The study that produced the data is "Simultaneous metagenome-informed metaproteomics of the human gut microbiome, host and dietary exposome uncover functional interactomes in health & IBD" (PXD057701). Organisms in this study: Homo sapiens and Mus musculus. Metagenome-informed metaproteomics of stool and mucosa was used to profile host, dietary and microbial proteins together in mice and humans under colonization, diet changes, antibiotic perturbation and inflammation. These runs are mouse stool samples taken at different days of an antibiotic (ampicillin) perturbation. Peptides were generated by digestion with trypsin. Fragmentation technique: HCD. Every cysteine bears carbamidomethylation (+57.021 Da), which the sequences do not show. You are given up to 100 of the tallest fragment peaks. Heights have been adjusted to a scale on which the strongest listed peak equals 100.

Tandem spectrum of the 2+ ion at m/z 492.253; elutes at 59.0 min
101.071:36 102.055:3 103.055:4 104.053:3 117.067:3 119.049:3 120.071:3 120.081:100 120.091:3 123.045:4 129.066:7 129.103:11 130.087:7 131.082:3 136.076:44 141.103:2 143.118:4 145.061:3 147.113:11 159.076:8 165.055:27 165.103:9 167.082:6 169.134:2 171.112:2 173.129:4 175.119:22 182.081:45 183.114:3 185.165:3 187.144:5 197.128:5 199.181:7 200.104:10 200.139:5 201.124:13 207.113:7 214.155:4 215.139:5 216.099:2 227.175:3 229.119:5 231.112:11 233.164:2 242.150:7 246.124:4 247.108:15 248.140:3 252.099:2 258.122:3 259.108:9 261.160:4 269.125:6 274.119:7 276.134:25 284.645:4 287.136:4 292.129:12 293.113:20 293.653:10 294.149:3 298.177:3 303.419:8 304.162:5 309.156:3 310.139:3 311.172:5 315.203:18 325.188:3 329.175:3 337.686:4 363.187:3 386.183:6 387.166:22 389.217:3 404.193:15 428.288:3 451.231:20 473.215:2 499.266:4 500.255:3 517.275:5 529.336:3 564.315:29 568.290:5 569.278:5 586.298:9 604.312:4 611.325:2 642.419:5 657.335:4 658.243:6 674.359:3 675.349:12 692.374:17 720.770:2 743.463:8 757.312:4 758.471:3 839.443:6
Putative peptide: GSFQIFER
Confidence: 99%
Theoretical neutral mass: 982.4872 Da
Explained intensity: 33%
Bond coverage: 6 of 7
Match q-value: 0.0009
Protein match: Cytochrome P450 2C55 (Cyp2c55, Q9D816)
Order not shown by the fragments: G1-S2
Fragment annotation:
  175.12 y1+ +R
  304.16 y2+ +E
  451.23 y3+ +F
  564.32 y4+ +I
  692.37 y5+ +Q
  839.44 y6+ +F
  145.06 b2+ +GS
  292.13 b3+ +F
  287.14 y2-NH3+
  674.36 y5-H2O+
  675.35 y5-NH3+
  337.69 y5-H2O++
  274.12 b3-H2O+
  117.07 a2+
  389.22 internal FQI
  101.07 imm Q
  102.06 imm E
  120.08 imm F